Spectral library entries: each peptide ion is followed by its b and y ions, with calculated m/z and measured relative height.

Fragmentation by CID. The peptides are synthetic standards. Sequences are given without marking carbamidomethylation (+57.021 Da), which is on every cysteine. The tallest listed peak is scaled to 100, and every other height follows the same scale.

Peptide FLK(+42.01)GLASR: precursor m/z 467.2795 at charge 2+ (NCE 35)
175.119 <2> y1
261.160 <20> b2
262.151 <10> y2
333.188 <19> y3
336.708 <1> b6^2
337.203 <45> y6^2
393.745 <17> y7^2
431.265 <59> b3
446.272 <9> y4
488.287 <3> b4
503.294 <89> y5
601.371 <7> b5
672.408 <6> b6
673.399 <100> y6
759.440 <1> b7
786.483 <3> y7

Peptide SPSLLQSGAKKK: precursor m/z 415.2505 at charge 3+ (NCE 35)
147.113 <14> y1
185.092 <4> b2
272.124 <4> b3
275.208 <15> y2
309.700 <62> y6^2
373.730 <3> y7^2
385.208 <5> b4
403.303 <100> y3
430.272 <4> y8^2
474.340 <4> y4
485.272 <39> b10^2
486.814 <12> y9^2
498.292 <5> b5
530.330 <5> y10^2
531.361 <8> y5
549.319 <59> b11^2
618.393 <34> y6
626.351 <1> b6
713.383 <10> b7
841.441 <1> b9

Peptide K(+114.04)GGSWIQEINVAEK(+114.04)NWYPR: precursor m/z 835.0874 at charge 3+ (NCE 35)
272.172 <61> y2
300.167 <11> b2
311.161 <3> y4^2
315.653 <1> b5^2
357.188 <13> b3
368.182 <2> y5^2
372.195 <8> b6^2
435.235 <75> y3
436.225 <14> b7^2
444.220 <12> b4
489.251 <17> y6^2
500.746 <13> b8^2
553.773 <9> y7^2
557.288 <26> b9^2
589.291 <32> y8^2
614.309 <12> b10^2
621.314 <50> y4
630.299 <29> b5
638.825 <16> y9^2
663.844 <31> b11^2
695.847 <33> y10^2
699.362 <16> b12^2
735.357 <91> y5
743.383 <73> b6
752.389 <32> y11^2
763.884 <19> b13^2
816.910 <82> y12^2
871.442 <37> b7
880.939 <15> y13^2
884.952 <34> b14^2
937.481 <26> y14^2
941.974 <28> b15^2
977.495 <60> y6
1000.485 <35> b8
1030.521 <30> y15^2
1035.014 <41> b16^2
1074.037 <17> y16^2
1102.548 <42> y17^2
1106.538 <63> y7
1113.569 <54> b9
1116.545 <61> b17^2
1131.059 <14> y18^2
1165.072 <14> b18^2
1177.575 <100> y8
1227.612 <13> b10
1276.643 <16> y9
1326.680 <43> b11
1390.686 <27> y10
1397.717 <18> b12
1503.770 <4> y11
1526.760 <14> b13
1632.813 <2> y12

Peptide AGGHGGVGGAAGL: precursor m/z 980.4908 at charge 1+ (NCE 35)
323.146 <3> b4
380.168 <2> b5
437.189 <4> b6
536.258 <50> b7
593.279 <17> b8
601.330 <4> y8
650.300 <19> b9
658.352 <21> y9
721.338 <59> b10
792.375 <100> b11
795.411 <10> y10
849.396 <41> b12
852.432 <22> y11
909.454 <6> y12

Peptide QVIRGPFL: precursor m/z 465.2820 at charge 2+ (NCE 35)
132.102 <3> y1
228.134 <10> b2
249.163 <7> b4^2
277.674 <6> b5^2
279.170 <6> y2
326.200 <8> b6^2
341.218 <3> b3
351.719 <11> y6^2
376.223 <16> y3
399.735 <21> b7^2
401.253 <2> y7^2
433.245 <100> y4
497.319 <5> b4
554.341 <2> b5
589.346 <40> y5
651.394 <2> b6
702.430 <27> y6
798.462 <1> b7
801.498 <1> y7

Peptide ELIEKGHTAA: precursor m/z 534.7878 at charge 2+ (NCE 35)
243.134 <71> b2
262.140 <14> y3
413.725 <100> y8^2
454.745 <100> b8^2
456.220 <29> y5
470.267 <29> y9^2
485.261 <14> b4
490.264 <86> b9^2
584.315 <57> y6
713.358 <100> y7
807.436 <43> b7
826.442 <86> y8

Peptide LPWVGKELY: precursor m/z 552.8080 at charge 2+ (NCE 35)
182.081 <7> y1
211.144 <5> b2
295.165 <3> y2
397.223 <9> b3
405.729 <6> b7^2
447.740 <23> y7^2
462.271 <17> b8^2
496.292 <100> b4
609.324 <33> y5
681.408 <3> b6
708.393 <19> y6
810.451 <6> b7
894.472 <25> y7
923.535 <16> b8
991.525 <3> y8

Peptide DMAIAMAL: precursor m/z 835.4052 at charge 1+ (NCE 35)
318.112 <3> b3
405.217 <2> y4
431.196 <4> b4
502.233 <13> b5
518.301 <6> y5
589.338 <4> y6
633.273 <38> b6
704.311 <100> b7

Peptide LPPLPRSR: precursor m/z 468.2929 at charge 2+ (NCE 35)
175.119 <2> y1
211.144 <9> b2
258.156 <1> y4^2
262.151 <2> y2
308.197 <3> b3
363.224 <21> y6^2
381.237 <2> b7^2
411.751 <100> y7^2
418.252 <4> y3
421.281 <3> b4
515.305 <12> y4
628.389 <9> y5
674.435 <3> b6
725.442 <46> y6
761.467 <3> b7
822.494 <1> y7

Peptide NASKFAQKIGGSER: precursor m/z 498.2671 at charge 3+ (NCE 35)
175.119 <13> y1
186.087 <16> b2
201.111 <4> b4^2
273.119 <4> b3
304.162 <3> y2
309.664 <11> y6^2
310.164 <3> b6^2
374.193 <15> b7^2
391.194 <3> y3
401.214 <5> b4
438.240 <12> b8^2
448.215 <23> y4
473.259 <31> y9^2
505.237 <100> y5
523.293 <9> b10^2
546.793 <73> y10^2
548.283 <16> b5
551.804 <7> b11^2
595.320 <3> b12^2
610.841 <27> y11^2
618.321 <72> y6
619.320 <24> b6
654.357 <95> y12^2
659.841 <11> b13^2
689.875 <15> y13^2
746.416 <8> y7
747.378 <19> b7
875.473 <12> b8
945.511 <1> y9

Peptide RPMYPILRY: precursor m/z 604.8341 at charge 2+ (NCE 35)
182.081 <6> y1
254.161 <3> b2
282.679 <11> y4^2
323.163 <3> b5^2
338.182 <10> y2
385.202 <2> b3
412.737 <2> y6^2
436.247 <3> b7^2
451.266 <3> y3
478.257 <2> y7^2
514.297 <100> b8^2
526.784 <7> y8^2
548.265 <13> b4
564.350 <3> y4
645.318 <2> b5
661.403 <12> y5
758.402 <22> b6
824.466 <8> y6
871.486 <19> b7
955.507 <6> y7
1027.587 <6> b8
1052.560 <41> y8

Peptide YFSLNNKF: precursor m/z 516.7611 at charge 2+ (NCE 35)
166.086 <9> y1
311.139 <35> b2
398.171 <7> b3
408.224 <4> y3
434.222 <9> b7^2
635.351 <7> y5
722.383 <100> y6
867.436 <9> b7
869.452 <4> y7

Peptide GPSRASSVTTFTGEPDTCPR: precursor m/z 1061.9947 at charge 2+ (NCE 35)
398.215 <3> b4
432.202 <2> y3
533.250 <100> y4
556.284 <1> b6
648.277 <1> y5
742.384 <3> b8
745.330 <52> y6
874.372 <4> y7
926.413 <1> b18^2
931.394 <7> y8
941.442 <6> y17^2
944.480 <2> b10
984.958 <9> y18^2
1032.442 <13> y9
1033.484 <6> y19^2
1091.548 <2> b11
1179.510 <5> y10
1192.596 <4> b12
1249.617 <2> b13
1280.558 <7> y11
1378.660 <52> b14
1381.605 <11> y12
1475.713 <1> b15
1480.674 <2> y13
1567.706 <2> y14
1590.740 <84> b16
1654.738 <3> y15
1691.787 <2> b17
1725.775 <3> y16
1851.818 <1> b18